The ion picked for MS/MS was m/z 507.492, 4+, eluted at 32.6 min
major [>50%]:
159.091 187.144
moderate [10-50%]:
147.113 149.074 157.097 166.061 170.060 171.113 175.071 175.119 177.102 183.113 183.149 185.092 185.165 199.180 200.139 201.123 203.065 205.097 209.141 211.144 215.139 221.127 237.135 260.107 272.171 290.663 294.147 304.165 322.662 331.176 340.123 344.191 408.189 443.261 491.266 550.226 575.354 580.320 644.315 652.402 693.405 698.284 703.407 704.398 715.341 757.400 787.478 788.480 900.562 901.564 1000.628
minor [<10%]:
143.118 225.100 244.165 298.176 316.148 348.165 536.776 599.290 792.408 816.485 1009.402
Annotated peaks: 159.091 (imm W), 644.315 (y5), 580.320 (y5-CH4SO), 147.113 (y1), 408.189 (y3), 344.191 (y3-CH4SO), 322.662 (y5++), 443.261 (y4-CH4SO), 260.107 (b2), 340.123 (internal-HSD), 331.176 (a3), 757.400 (y6), 290.663 (y5-CH4SO++), 294.147 (y2), 693.405 (y6-CH4SO), 698.284 (b6), 316.148 (internal-SDL), 536.776 (y9++)
Best candidate: MQVHSDWASDLIHVNM(+15.99)K, 0.99
Chemical formula: C87H135N25O27S2; Explained intensity: 35%; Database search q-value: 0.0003; Protein match: DUB-associated factor 1 (DUF1, Q99247); Species: Saccharomyces cerevisiae; Order not fixed by the main ion series: M1-Q2, V3-D6, W7-A8, S9-L11, H13-V14

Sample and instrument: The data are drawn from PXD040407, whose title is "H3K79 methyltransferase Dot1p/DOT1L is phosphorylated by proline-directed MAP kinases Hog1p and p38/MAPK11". The sample derives from Saccharomyces cerevisiae. The sample: material: purified Dot1p protein (gel band). Digested with trypsin. Note that the instrument was Q Exactive HF.